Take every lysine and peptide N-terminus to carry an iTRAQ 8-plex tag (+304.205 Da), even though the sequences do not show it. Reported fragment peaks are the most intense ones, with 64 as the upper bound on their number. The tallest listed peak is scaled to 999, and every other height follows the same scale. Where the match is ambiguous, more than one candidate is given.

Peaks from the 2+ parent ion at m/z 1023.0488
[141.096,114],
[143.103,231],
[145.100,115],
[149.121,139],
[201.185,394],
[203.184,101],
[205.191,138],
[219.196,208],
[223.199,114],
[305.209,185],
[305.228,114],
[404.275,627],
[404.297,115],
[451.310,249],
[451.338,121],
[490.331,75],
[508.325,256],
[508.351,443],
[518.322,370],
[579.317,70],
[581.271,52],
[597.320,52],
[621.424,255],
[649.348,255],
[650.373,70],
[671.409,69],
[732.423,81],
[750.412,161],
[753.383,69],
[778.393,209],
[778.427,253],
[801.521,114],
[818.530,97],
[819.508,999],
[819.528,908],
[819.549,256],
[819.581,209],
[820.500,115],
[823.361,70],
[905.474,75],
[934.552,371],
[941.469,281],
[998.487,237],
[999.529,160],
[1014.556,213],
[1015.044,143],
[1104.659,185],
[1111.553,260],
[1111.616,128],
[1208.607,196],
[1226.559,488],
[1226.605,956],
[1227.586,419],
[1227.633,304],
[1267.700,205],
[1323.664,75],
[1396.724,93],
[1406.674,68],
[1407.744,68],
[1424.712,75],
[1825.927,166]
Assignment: VNMEYGLDPTIGK (99%)
Mods: only the fixed ones
Calculated monoisotopic mass: 2044.1124 Da
Explained intensity: 43%
Backbone bonds with an ion: 10 of 12
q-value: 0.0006
Neutral mass: 2044.083 Da
Peak identities: y1 +K = 451.310 | y3 +IG = 621.424 | y5 +PT = 819.528 | y6 +D = 934.552 | y8 +GL = 1104.659 | y9 +Y = 1267.700 | b1 +V = 404.275 | b2 +N = 518.322 | b4 +ME = 778.393 | b5 +Y = 941.469 | b6 +G = 998.487 | b8 +LD = 1226.605 | b9 +P = 1323.664 | b10 +T = 1424.712 | y5-H2O = 801.521 | b8-H2O = 1208.607 | b10-H2O = 1406.674 | a2 = 490.331 | a4 = 750.412 | precursor-NH3(2+) = 1014.556

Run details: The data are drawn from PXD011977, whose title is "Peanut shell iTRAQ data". The sample was obtained from Arachis hypogaea. Recorded for this sample: run type: fraction series; material: shell; extract: high-pH reversed-phase peptide fraction; itraq channels: mixed treatment conditions. The enzyme used for digestion was trypsin. Measurements were performed with TripleTOF 5600 as the instrument.